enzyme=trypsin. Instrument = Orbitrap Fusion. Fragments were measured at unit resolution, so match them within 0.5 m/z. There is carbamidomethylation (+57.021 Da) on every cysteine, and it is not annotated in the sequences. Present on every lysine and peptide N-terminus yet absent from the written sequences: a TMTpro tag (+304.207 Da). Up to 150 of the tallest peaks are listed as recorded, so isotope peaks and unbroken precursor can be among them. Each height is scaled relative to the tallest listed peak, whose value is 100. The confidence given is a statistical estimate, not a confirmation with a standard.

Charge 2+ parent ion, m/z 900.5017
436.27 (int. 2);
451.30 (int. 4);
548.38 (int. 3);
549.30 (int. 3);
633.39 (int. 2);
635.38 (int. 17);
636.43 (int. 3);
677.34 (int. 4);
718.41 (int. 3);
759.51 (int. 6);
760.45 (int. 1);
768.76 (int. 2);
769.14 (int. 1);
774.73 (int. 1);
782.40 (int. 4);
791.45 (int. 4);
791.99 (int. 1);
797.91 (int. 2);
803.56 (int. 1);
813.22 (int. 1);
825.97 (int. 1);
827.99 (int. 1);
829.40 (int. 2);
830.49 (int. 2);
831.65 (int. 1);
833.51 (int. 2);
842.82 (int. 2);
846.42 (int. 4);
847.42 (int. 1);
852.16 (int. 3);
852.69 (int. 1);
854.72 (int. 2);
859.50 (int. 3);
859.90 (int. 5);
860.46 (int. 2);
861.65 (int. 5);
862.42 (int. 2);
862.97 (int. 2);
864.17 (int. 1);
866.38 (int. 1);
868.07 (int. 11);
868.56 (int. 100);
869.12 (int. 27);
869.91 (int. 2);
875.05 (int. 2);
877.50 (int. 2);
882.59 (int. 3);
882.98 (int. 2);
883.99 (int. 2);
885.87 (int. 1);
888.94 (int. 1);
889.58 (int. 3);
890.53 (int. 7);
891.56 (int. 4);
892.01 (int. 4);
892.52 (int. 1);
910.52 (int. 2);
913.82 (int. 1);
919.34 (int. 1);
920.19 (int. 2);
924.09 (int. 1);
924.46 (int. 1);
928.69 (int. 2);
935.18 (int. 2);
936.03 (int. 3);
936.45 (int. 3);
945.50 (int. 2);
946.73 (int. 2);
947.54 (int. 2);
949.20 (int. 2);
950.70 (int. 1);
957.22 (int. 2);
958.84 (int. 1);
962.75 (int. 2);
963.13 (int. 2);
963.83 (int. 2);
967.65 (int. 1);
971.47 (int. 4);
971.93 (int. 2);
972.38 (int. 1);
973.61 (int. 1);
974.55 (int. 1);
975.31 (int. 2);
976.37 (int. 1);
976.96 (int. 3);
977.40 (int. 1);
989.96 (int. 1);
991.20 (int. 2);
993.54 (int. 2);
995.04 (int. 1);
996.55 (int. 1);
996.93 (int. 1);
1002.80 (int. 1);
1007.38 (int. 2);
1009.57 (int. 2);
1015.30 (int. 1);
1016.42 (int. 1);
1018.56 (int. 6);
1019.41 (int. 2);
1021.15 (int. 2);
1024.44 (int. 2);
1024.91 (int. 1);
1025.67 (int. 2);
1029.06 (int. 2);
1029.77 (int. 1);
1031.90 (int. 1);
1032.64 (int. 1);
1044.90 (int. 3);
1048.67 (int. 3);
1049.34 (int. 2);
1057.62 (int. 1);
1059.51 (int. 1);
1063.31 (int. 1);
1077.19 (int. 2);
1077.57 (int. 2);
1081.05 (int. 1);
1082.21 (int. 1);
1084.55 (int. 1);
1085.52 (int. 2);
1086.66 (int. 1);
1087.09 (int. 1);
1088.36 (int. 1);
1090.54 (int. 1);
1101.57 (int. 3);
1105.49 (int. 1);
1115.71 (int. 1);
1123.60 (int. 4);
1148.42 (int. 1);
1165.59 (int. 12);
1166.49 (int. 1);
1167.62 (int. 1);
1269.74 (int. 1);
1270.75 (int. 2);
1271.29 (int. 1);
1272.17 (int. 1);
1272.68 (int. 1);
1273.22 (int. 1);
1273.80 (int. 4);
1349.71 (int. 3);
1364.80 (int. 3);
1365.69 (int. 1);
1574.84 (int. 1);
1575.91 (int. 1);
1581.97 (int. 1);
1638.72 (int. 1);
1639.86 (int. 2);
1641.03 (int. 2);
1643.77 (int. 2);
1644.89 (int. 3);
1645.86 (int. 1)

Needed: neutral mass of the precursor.
The calculation (m/z − 1.00728) × 2 returns 1798.989 Da.

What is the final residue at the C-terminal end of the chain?
Lysine (K).

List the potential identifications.
1) MLQNVQM[Oxidation]PSK	0.99

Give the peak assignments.
| m/z | ion |
|---|---|
| 436.27 | b1 |
| 451.30 | y1 |
| 549.30 | b2 |
| 635.38 | y3 |
| 636.43 | y3 isotope |
| 677.34 | b3 |
| 782.40 | y4 |
| 791.45 | b4 |
| 890.53 | b5 |
| 910.52 | y5 |
| 1018.56 | b6 |
| 1019.41 | b6 isotope |
| 1123.60 | y7 |
| 1165.59 | b7 |
| 1166.49 | b7 isotope |
| 1349.71 | b9 |
| 1364.80 | y9 |
| 1365.69 | y9 isotope |